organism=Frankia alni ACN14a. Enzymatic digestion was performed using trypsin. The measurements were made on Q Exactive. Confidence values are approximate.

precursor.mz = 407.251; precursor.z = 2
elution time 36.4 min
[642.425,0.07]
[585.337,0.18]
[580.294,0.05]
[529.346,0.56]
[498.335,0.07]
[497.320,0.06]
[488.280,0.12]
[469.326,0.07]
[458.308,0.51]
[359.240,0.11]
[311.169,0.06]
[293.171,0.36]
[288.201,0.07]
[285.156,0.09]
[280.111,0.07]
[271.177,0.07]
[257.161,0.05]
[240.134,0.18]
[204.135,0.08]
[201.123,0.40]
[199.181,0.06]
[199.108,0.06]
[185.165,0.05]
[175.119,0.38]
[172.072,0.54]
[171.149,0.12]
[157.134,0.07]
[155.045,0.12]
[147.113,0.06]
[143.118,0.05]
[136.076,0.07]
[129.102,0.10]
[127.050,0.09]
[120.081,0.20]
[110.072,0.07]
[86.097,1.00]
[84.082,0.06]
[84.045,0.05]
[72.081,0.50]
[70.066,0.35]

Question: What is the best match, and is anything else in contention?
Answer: GNIAGLIR - 0.99

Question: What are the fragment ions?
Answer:
imm L/I: 86.097
y5: 529.346
b2: 172.072
y4: 458.308
y1: 175.119
b2-NH3: 155.045
b3: 285.156
y2-NH3: 271.177
y6: 642.425
y2: 288.201
a3: 257.161

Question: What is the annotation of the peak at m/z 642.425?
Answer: The peak at m/z 642.425 belongs to y6, i.e. the last 6 residues (IAGLIR), charge 1+.

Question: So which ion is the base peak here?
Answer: m/z 86.097, ion imm L/I, the immonium ion of leucine or isoleucine.

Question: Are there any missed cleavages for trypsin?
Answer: No missed sites.